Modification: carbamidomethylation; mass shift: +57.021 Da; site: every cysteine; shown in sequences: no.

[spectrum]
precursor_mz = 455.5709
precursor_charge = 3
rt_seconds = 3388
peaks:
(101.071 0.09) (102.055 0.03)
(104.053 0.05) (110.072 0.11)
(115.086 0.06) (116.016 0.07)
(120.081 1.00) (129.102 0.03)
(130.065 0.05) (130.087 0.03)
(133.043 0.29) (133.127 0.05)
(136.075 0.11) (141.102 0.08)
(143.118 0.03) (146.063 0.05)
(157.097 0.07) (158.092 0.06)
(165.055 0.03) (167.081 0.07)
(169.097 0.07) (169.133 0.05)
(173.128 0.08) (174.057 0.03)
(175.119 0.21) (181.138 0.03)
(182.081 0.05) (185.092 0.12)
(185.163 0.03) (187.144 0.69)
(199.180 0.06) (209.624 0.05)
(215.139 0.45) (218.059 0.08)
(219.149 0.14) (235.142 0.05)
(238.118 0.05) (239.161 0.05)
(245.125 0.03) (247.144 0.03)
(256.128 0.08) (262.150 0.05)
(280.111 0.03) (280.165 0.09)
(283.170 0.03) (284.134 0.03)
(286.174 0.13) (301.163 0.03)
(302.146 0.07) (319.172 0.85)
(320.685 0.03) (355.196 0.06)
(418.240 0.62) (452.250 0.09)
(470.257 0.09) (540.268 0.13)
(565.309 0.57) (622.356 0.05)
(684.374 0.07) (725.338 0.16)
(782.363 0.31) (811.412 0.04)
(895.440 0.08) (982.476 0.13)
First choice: TLAPSLGCFVGSR
Certainty: near certain, 99%
Also possible: nothing close
Modified residues: only the fixed ones
Theoretical neutral mass: 1363.6918 Da
Mass error: -0.7 ppm
Bonds covered: 11 of 12
Organism: Homo sapiens
Neutral mass: 1363.691 Da
Fragment ions:
120.081	F immonium
129.102	internal-VG-CO
133.043	C(cam) immonium
141.102	internal-AP-CO
157.097	internal-VG
158.092	y1-NH3
167.081	internal-PS-H2O
169.097	internal-AP
175.119	y1
185.092	internal-PS
187.144	a2
209.624	y4++
215.139	b2
218.059	internal-GC
219.149	internal-FV-CO
238.118	internal-APS-H2O
245.125	y2-NH3
247.144	internal-FV
256.128	internal-APS
262.150	y2
286.174	b3
301.163	y3-H2O
302.146	y3-NH3
319.172	y3
355.196	internal-PSLG
418.240	y4
452.250	b5-H2O
470.257	b5
540.268	y10++
565.309	y5
622.356	b7-H2O
725.338	y6
782.363	y7
895.440	y8
982.476	y9

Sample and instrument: The sample was prepared from Homo sapiens. Conditions of this sample: strain: HCA2-hTert; material: primary fibroblasts; genotype: ATG5 knockout; treatment: heavy SILAC labeling (13C6 Arg, 13C6 Lys); time: 4 days of labeling; medium: SILAC MEM with 15% dialyzed FBS; setting: confluent quiescent culture; fraction: 8. Fragmentation method: HCD.